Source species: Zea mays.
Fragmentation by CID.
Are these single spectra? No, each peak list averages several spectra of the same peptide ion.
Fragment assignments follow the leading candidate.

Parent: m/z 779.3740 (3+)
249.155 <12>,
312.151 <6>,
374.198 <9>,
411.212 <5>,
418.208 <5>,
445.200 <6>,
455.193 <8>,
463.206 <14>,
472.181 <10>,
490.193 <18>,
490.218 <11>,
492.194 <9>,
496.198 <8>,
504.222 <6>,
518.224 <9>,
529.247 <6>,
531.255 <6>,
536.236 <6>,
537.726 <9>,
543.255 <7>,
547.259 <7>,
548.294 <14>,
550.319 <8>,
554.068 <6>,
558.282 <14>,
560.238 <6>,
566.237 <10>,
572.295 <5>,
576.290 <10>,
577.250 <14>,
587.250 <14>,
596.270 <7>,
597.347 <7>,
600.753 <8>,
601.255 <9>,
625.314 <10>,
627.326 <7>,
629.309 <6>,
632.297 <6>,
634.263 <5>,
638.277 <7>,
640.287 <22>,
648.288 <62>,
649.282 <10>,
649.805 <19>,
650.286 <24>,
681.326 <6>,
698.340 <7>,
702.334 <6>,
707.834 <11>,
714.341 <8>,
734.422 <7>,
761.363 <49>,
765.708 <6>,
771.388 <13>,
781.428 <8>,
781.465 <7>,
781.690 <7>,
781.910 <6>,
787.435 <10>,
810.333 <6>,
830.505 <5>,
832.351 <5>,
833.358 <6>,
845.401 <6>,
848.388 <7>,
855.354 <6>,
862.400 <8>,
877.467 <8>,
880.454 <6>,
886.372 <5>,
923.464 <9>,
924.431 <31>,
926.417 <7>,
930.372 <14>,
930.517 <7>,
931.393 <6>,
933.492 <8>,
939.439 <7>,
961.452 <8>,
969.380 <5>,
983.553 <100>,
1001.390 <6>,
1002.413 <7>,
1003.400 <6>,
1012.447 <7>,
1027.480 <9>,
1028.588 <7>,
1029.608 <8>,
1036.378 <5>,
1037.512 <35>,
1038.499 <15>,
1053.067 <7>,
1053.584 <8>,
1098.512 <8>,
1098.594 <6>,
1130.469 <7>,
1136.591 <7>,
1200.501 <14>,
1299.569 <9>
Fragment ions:
y4 490.218
y5 +S 577.250
y6 +A 648.288
y7 +L 761.363
y8 +Y 924.431
y9 +L 1037.512
y10 +V 1136.591
b5 490.193
b6 +P 587.250
b9 +EDV 930.372
b12 +AQA 1200.501
b13 +V 1299.569
b5-H2O 472.181
PEDVAQ internal 640.287
y6 13C 649.282
y9 13C 1038.499
Peptide: GVDAM[+15.9949]PEDVAQAVLYLASDEAR, very strong, 99%
Modifications: oxidation on M5
Calculated mass: 2335.1002 Da
Bonds covered: 10 of 21
Order not shown by the fragments: G1-M5, E7-V9, A10-A12, D19-R22